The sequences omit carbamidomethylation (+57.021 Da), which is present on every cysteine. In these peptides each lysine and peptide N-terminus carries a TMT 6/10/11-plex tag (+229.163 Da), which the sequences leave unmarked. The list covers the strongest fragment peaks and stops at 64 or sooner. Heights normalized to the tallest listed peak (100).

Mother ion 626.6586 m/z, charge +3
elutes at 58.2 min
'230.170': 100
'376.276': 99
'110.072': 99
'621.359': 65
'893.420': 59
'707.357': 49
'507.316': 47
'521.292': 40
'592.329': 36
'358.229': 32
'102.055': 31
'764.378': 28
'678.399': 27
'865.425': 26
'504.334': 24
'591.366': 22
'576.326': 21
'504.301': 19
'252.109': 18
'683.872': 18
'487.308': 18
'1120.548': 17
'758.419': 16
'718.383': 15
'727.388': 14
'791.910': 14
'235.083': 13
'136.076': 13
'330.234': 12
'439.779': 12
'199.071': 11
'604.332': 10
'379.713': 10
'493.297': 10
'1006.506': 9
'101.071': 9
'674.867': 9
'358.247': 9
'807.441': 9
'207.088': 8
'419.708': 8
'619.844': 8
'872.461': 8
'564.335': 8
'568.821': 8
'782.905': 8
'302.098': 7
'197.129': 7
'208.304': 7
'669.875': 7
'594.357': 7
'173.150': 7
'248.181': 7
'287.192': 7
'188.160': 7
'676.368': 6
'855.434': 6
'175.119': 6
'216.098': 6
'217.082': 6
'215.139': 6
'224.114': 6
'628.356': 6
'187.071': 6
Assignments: imm E 102.055, imm H 110.072, imm Y 136.076, internal-AN[+0.9840] 187.071, internal-NH-28 224.114, whole tag 230.170, internal-NH 252.109, b1 287.192, internal-N[+0.9840]GE 302.098, a2 330.234, b2 358.229, y1 376.276, y4^2+ 379.713, a3 493.297, y2 507.316, b3 521.292, a4 564.335, b4 592.329, y3-17 604.332, y3 621.359, b5 707.357, y4 758.419, b6 764.378, y5-17 855.434, a7 865.425, y5 872.461, b7 893.420, b8 1006.506, b9 1120.548
Peptide: GAYAN[+0.9840]GEINHNMK - 0.99
PTMs: deamidation on N5
Matched intensity: 69%
Bond coverage: 12 of 12
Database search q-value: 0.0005
Taxon: Mus musculus
Neutral mass: 1876.954 Da

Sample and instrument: organism=Mus musculus. Sample details: material: heart; mixed conditions: sexes and strains or genotypes in one TMT set; fraction: 3. Enzyme: trypsin. Spectra from Q Exactive HF, fragmentation method HCD.